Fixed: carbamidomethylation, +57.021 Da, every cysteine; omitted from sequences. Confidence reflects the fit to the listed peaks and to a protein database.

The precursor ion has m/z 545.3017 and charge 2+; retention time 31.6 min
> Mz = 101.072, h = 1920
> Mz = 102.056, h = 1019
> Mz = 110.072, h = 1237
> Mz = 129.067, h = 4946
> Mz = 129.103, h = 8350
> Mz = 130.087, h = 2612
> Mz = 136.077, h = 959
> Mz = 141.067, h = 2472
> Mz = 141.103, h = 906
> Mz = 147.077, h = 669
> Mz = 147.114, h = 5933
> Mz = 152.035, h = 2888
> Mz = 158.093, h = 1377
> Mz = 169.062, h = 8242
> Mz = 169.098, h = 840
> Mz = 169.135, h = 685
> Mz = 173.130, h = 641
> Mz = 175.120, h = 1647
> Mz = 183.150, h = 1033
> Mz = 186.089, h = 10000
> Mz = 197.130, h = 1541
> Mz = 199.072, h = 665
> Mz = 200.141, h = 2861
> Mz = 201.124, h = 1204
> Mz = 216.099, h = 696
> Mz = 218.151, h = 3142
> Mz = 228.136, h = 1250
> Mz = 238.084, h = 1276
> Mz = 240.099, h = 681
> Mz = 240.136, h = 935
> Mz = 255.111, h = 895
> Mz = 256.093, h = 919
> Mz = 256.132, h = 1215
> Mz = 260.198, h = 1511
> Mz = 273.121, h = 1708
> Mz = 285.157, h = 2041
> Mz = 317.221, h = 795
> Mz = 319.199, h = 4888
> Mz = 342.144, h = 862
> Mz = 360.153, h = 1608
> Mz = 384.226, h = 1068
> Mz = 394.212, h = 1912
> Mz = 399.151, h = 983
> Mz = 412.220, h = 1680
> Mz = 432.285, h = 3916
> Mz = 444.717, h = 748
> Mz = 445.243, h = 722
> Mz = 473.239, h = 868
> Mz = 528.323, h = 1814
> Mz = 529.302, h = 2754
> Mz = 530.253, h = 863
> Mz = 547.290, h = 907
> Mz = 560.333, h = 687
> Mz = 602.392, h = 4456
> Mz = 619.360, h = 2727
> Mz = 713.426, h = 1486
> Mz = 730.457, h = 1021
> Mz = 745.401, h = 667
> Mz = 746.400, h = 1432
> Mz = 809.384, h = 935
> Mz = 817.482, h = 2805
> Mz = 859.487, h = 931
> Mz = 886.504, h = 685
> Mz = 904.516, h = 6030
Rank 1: GQSSQGILTAK
Est. probability: 0.99
PTMs: none
Theoretical neutral mass: 1088.5826 Da
Error: +5.7 ppm
Matched intensity: 59%
Source protein: Glycerol-3-phosphate dehydrogenase [NAD(+)] 2 (GPD2, Q59W33)
Position in protein: 319-329
Taxon: Candida albicans
Explained peaks:
ion	m/z
Imm-Q	101.072
y1-H2O	129.103
y1-NH3	130.087
y1	147.114
a2	158.093
b2-NH3	169.062
b2	186.089
y2-H2O	200.141
y2-NH3	201.124
int(QS)	216.099
y2	218.151
b3-H2O	255.111
b3-NH3	256.093
b3	273.121
y3	319.199
b4-H2O	342.144
b4	360.153
y4	432.285
y6	602.392
y7-NH3	713.426
y7	730.457
y8	817.482
y9-H2O	886.504
y9	904.516

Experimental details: The sample originates from Candida albicans. Conditions of this sample: material: isolated mitochondria; extract: FASP trypsin digest. The protease here was trypsin. Which instrument and fragmentation? LTQ Orbitrap Elite and HCD.